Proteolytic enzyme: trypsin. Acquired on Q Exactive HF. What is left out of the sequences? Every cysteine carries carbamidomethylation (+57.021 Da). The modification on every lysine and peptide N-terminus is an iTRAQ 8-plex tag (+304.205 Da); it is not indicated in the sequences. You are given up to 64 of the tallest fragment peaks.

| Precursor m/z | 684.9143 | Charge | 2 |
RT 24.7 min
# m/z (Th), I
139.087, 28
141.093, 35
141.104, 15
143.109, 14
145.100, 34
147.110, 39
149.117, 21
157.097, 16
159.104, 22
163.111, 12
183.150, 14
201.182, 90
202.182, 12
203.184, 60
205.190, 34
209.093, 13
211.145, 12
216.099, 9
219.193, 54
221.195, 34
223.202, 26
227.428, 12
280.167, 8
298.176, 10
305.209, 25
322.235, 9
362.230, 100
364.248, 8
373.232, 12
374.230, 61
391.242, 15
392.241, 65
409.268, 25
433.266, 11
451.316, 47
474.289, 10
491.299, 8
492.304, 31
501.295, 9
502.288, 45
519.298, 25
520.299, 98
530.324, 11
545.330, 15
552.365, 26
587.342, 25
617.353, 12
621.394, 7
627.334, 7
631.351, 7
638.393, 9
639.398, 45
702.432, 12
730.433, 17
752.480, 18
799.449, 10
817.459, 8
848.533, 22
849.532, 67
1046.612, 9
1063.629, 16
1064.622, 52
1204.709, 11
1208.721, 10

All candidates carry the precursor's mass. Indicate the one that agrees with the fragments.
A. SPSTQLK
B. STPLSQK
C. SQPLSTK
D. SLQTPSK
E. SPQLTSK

(C)
Matched b and y ions per candidate: 2 for A, 2 for B, 10 for C, 2 for D and 6 for E.

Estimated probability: 99%
Identified fragments: PLS-H2O internal (280.167), PLS internal (298.176), whole tag (305.209), a1 (364.248), b1 (392.241), y1 (451.316), a2 (492.304), b2-H2O (502.288), b2 (520.299), y2 (552.365), b3 (617.353), y3-H2O (621.394), y3 (639.398), b4 (730.433), y4 (752.480), b5-H2O (799.449), b5 (817.459), y5 (849.532)